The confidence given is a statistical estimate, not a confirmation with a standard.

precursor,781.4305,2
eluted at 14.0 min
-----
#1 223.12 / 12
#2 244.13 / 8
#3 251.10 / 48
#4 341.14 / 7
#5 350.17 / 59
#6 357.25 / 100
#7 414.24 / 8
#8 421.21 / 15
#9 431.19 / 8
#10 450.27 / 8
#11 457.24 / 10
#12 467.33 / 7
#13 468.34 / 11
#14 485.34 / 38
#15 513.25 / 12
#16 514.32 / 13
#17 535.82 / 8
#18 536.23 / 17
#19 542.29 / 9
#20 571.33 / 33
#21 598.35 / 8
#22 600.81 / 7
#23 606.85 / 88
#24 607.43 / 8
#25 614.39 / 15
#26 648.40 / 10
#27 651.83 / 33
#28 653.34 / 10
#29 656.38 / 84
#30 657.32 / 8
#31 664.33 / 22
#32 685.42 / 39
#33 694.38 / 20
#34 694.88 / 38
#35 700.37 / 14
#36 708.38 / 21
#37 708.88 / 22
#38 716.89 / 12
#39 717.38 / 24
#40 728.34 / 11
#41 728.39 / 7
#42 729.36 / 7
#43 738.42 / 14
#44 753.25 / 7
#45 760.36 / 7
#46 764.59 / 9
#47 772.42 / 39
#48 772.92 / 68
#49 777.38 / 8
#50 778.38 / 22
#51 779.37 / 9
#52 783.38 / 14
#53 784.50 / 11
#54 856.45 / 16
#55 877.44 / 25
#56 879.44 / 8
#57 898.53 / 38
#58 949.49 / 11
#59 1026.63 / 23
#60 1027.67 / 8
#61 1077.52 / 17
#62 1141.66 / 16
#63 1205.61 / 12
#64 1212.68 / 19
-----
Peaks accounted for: 357.25 (y_3), 606.85 (y_11^2), 656.38 (y_12^2), 772.92 (p-17^2), 350.17 (b_3), 251.10 (b_2), 772.42 (p-18^2), 685.42 (y_6), 485.34 (y_4), 898.53 (y_8), 651.83 (b_12^2), 571.33 (y_10^2), 877.44 (b_8), 1026.63 (y_9), 778.38 (b_7), 664.33 (b_6), 708.88 (b_13^2 M+1), 708.38 (b_13^2), 1212.68 (y_11), 536.23 (b_5), 1077.52 (b_10), 1141.66 (y_10), 421.21 (b_4), 614.39 (y_5), 1205.61 (b_11), 457.24 (int. DKNV), 414.24 (int. VADK), 244.13 (int. DK), 467.33 (y_4-18), 760.36 (b_7-18)
Interpretation: SYVADKNVAEKPIK
Confidence: 99%
Runners-up: none found
Formula: C70H116N18O22; Share of listed intensity explained: 71%; Cleavages seen: 12 of 13; Observed mass: 1560.846 Da; Residues the ladder does not order: S1-Y2

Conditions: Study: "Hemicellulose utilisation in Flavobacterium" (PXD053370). Species: Flavobacterium sp. F52. Sample details: strain: DSM2064 (UW101); material: whole cells; medium: minimal A medium with xyloglucan. Peptides were produced with trypsin as the protease. Instrument = Orbitrap Fusion.